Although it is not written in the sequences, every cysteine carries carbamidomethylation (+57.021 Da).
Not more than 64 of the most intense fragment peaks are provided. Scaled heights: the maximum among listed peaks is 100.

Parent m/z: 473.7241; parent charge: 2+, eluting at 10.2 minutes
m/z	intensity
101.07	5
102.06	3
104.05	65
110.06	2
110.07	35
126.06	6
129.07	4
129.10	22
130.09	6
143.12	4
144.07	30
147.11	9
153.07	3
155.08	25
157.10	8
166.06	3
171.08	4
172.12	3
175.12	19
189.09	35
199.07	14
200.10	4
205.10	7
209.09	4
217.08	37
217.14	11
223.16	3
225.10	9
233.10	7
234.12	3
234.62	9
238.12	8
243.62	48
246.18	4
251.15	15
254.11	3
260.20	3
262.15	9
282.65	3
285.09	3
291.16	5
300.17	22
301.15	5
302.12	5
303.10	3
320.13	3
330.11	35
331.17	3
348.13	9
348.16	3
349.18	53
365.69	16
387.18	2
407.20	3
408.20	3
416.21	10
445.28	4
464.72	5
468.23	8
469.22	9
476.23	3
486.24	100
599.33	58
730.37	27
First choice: DTMLHSSR
Posterior probability: 99%
Other contenders: none
Modified residues: none; Molecular formula: C37H63N13O14S; Calculated mass: 945.4338 Da; Explained intensity: 76%; Bonds covered: 7 of 7; Species: Salmo salar; Observed mass: 945.434 Da; Residues the ladder does not order: none
Peak labels: {"y1 +R": 175.12, "y2 +S": 262.15, "y3 +S": 349.18, "y4 +H": 486.24, "y4++": 243.62, "y5 +L": 599.33, "y5++": 300.17, "y6 +M": 730.37, "y6++": 365.69, "y7++ +T": 416.21, "b2 +DT": 217.08, "b3 +M": 348.13, "y3-H2O": 331.17, "y4-H2O": 468.23, "y4-NH3": 469.22, "y4-H2O++": 234.62, "y5-H2O++": 291.16, "y7-H2O++": 407.20, "b2-H2O": 199.07, "b3-H2O": 330.11, "a2": 189.09, "a3": 320.13, "precursor-H2O++": 464.72, "int. TM-CO": 205.10, "int. LH-CO": 223.16, "int. HS": 225.10, "int. TM": 233.10, "int. LH": 251.15, "imm M": 104.05, "imm H": 110.07}

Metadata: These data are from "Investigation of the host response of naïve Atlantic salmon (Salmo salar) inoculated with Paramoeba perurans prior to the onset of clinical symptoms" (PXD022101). The sample originates from Salmo salar. Sample conditions: material: blood serum. Peptides were produced with trypsin as the protease. Instrument: Q Exactive, HCD.